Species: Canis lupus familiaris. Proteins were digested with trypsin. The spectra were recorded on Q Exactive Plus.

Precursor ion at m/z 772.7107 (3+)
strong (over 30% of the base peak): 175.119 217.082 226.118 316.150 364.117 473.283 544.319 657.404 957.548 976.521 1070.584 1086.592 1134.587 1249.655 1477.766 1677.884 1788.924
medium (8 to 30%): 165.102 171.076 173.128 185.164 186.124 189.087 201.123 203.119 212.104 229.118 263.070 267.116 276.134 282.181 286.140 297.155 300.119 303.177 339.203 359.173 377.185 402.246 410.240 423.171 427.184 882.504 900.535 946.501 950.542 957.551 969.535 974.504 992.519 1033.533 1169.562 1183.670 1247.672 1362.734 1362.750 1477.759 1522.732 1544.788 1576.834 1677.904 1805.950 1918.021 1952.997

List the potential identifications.
- TDM(+15.99)FQTVDLYEGKDLAAVQR | very high, 99%

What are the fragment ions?
957.548 -> y9 | 1249.655 -> y11 | 1086.592 -> y10 | 657.404 -> y6 | 364.117 -> b3 | 544.319 -> y5 | 175.119 -> y1 | 1677.884 -> y15 | 1477.766 -> y13 | 473.283 -> y4 | 316.150 -> int. TVD | 217.082 -> b2 | 1788.924 -> y16-NH3 | 276.134 -> int. FQ | 263.070 -> int. DM(+15.99) | 173.128 -> int. TV-CO | 1362.734 -> y12 | 1576.834 -> y14 | 201.123 -> int. TV | 1952.997 -> y17 | 189.087 -> a2 | 900.535 -> y8 | 402.246 -> y3 | 1805.950 -> y16 | 186.124 -> int. GK | 300.119 -> b3-CH4SO | 303.177 -> y2 | 359.173 -> int. FQT-H2O | 229.118 -> int. DL | 423.171 -> int. M(+15.99)FQ | 377.185 -> int. FQT

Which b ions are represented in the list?
b2 and b3.

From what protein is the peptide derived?
Transgelin (TAGLN, A0A8C0RDD6), residues 109 to 128.

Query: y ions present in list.
y1, y2, y3, y4, y5, y6, y8, y9, y10, y11, y12, y13, y14, y15, y16 and y17.